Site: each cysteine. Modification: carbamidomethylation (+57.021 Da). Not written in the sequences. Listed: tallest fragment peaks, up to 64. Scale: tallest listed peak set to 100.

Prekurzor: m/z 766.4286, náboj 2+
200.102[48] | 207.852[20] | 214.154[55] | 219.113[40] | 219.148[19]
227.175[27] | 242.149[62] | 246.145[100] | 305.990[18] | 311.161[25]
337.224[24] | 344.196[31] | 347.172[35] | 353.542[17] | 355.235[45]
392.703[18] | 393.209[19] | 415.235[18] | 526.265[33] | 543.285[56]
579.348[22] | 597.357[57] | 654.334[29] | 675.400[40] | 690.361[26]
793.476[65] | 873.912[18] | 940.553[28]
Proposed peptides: {"QILIEPVFAQFVQ": 0.99}
Mods: none
Precursor error: -1.3 ppm
Matched intensity: 69%
Bond coverage: 7 of 12
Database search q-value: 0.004
Protein match: Photosystem I P700 chlorophyll a apoprotein A2 (psaB, P17155)
Specificity: one end was not made by the enzyme
Fragment annotation:
246.145,y2
793.476,b7
242.149,b2
597.357,b5
214.154,a2
200.102,int(AQ)
355.235,b3
219.113,int(FA)
347.172,int(FAQ)
344.196,int(PVF)
940.553,b8
227.175,int(IL)
690.361,int(PVFAQF)
337.224,b3-H2O
579.348,b5-H2O
393.209,y3

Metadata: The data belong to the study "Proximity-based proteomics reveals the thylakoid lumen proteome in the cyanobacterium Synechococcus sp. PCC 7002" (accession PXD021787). Species in the dataset: Synechococcus sp. and Picosynechococcus sp. PCC 7002. Sample details: strain: PCC 7002; material: cells; medium: A+ medium, 37 °C, continuous light; treatment: biotin-phenol 2.5 mM 30 min then H2O2 10 mM 1 min (APEX2 labelling); extract: streptavidin enrichment of biotinylated proteins, on-bead trypsin digest. Cleaved with trypsin. The measurements were made on Q Exactive HF-X. The peak lists were processed by MaxQuant, which moves fragments of known charge to their 1+ m/z.